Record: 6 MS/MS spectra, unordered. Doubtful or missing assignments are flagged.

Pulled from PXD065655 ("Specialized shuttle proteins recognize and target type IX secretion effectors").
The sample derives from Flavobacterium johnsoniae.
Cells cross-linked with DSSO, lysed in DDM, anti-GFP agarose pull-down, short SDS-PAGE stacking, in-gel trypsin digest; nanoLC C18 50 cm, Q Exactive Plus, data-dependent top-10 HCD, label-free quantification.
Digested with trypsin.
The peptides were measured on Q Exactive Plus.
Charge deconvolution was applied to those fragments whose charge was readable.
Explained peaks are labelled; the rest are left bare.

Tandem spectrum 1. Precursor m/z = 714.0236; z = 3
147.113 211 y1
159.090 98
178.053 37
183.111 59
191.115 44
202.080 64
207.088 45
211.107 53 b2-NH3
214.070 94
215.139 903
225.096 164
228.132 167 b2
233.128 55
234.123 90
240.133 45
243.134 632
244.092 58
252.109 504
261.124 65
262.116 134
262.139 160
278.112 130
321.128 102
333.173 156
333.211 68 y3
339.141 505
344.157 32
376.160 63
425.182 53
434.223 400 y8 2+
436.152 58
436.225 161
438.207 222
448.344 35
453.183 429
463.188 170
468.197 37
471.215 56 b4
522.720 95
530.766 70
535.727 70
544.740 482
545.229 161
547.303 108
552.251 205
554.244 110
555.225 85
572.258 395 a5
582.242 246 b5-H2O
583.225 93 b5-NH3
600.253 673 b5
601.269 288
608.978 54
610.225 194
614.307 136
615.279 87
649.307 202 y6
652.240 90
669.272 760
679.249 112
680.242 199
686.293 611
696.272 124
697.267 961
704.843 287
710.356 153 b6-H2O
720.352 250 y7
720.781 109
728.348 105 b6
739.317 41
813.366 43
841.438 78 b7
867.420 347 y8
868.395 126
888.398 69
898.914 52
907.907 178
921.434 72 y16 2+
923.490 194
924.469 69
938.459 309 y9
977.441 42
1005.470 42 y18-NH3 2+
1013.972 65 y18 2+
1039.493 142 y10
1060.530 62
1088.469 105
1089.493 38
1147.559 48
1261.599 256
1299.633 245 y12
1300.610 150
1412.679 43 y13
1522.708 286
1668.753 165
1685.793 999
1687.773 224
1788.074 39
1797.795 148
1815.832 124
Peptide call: INAD[+57.0215]EKLPYTAFANSDSVK (70%); or INADE[+57.0215]KLPYTAFANSDSVK (5%); or another sequence or form (25%)
Same sequence; the site is what is uncertain.

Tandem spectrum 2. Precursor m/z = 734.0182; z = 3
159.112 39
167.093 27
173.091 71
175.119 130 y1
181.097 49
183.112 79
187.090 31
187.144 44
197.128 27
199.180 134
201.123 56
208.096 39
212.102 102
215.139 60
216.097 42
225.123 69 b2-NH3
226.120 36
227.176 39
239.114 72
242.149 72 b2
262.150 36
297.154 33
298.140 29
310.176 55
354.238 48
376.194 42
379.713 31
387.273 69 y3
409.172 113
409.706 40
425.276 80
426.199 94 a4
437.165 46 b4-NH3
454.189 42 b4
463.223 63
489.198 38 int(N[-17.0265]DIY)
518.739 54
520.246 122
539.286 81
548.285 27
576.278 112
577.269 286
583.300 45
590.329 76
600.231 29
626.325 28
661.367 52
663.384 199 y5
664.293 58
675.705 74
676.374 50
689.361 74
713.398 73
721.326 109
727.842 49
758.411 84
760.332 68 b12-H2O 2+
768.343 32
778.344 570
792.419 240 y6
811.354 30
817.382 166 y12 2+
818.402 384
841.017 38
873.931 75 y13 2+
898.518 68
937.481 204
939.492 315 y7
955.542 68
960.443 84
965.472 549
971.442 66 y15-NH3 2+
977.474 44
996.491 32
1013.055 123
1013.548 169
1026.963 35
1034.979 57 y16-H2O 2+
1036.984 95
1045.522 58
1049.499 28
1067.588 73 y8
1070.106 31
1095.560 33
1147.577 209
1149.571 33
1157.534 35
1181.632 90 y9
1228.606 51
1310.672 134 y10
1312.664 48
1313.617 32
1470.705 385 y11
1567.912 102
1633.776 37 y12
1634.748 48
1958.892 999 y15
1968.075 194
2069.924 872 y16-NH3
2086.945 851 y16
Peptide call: IQN[-17.0265]DIYC[+57.0215]ENKFEFELVR (65%); or IQ[-17.0265]NDIYC[+57.0215]ENKFEFELVR (10%); or another sequence or form (25%)
Same sequence; the site is what is uncertain.

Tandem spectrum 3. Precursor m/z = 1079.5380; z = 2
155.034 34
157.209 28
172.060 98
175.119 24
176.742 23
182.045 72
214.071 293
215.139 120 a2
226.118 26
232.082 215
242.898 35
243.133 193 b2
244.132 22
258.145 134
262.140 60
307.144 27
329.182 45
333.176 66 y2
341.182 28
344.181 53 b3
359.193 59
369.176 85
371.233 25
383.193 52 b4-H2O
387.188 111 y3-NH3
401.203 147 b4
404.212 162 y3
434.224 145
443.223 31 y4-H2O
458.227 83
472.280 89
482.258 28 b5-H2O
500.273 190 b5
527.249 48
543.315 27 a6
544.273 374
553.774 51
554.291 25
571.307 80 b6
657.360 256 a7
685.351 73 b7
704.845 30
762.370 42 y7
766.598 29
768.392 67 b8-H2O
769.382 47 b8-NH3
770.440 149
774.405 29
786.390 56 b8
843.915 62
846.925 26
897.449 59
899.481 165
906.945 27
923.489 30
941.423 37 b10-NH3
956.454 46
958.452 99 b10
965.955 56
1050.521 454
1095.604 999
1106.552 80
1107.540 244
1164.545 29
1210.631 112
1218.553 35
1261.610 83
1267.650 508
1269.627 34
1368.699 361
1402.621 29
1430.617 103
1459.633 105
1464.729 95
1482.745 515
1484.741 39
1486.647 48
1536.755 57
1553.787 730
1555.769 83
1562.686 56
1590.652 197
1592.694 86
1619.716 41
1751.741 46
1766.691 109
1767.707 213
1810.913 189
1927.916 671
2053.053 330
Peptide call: IETGVANTGDPVEIIGMGAE[+57.0215]K (20%); or IETGVANTGDPVEIIGM[+57.0215]GAEK (15%); or another sequence or form (65%)
Same sequence; the site is what is uncertain.

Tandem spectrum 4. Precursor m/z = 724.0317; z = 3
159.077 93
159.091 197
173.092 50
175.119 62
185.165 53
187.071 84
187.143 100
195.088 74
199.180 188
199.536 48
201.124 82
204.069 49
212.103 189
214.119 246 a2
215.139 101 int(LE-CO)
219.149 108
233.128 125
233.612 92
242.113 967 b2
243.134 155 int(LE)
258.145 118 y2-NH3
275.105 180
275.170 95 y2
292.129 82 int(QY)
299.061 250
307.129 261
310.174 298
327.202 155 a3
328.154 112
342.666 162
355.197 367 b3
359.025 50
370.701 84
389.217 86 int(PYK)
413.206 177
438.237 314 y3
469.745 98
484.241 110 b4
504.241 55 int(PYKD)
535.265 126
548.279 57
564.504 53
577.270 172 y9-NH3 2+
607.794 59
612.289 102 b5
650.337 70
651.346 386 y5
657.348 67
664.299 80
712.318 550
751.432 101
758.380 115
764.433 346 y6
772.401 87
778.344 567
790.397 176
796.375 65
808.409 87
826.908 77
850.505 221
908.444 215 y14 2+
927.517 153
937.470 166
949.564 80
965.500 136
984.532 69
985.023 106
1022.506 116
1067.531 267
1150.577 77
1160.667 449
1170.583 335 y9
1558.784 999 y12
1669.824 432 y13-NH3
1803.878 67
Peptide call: [+27.9949]-NVLEQPYKDQYLNVYQK (85%); or another sequence or form (15%)

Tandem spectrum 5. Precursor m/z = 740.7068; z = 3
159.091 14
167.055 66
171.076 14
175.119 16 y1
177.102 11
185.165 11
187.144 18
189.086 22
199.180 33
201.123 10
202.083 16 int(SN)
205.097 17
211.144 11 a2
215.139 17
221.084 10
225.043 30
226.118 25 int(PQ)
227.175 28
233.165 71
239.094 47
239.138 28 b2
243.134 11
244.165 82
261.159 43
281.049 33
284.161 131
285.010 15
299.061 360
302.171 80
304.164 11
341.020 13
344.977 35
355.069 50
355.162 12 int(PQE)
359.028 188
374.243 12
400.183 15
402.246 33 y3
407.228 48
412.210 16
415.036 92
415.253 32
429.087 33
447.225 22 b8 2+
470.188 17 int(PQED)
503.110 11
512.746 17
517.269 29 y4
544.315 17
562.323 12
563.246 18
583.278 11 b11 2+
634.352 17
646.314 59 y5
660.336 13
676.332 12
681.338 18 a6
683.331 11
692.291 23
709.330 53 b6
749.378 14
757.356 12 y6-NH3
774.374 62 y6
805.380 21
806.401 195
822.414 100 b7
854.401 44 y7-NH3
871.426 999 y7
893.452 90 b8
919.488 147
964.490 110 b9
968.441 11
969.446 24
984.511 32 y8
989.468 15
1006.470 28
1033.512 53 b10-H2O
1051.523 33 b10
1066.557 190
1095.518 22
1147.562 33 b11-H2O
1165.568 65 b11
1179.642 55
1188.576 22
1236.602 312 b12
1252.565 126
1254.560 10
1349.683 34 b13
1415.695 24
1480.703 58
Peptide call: [+27.9949]-IPFADHIAASNALPQEDINR (65%); or another sequence or form (35%)

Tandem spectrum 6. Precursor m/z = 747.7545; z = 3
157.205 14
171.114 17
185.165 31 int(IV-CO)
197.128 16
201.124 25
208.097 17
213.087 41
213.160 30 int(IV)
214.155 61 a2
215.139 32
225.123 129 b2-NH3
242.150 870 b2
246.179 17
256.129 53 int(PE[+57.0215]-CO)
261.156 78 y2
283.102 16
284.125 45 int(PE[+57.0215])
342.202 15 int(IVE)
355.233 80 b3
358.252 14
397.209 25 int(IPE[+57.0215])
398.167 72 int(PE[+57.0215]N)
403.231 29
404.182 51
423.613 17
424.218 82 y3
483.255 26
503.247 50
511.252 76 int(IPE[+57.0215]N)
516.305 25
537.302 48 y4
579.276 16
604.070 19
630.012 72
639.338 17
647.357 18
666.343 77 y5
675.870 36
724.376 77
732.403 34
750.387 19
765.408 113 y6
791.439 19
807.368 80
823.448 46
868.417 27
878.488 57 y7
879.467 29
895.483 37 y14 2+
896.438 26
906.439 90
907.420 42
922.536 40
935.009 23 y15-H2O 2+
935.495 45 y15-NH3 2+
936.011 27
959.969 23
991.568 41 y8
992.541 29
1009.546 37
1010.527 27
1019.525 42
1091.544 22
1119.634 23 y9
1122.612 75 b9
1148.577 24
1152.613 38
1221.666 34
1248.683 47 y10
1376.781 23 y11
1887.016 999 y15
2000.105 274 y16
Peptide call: LQIPE[+57.0215]NIKEQLIVELYNK (65%); or LQIPENIK[+57.0215]EQLIVELYNK (5%); or another sequence or form (30%)
Same sequence; the site is what is uncertain.